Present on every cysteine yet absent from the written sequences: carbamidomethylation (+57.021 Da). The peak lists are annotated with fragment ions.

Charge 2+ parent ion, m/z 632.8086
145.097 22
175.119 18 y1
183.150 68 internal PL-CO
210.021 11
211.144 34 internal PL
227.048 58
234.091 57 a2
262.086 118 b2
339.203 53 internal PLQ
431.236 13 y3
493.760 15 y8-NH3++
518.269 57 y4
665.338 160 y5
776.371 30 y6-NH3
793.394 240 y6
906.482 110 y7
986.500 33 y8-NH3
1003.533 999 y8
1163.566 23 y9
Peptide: TCPLQFSQQR, 99%
Mods: only the fixed ones | Precursor mass error: -0.3 ppm | Intensity explained: 96% | Bonds covered: 8 of 9 | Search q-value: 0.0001 | Precursor neutral mass: 1263.603 Da

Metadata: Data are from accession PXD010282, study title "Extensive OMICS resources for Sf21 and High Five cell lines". The study covers Spodoptera frugiperda and Trichoplusia ni. The proteins had been digested by trypsin. Note that fragments of known charge are reported as if singly charged.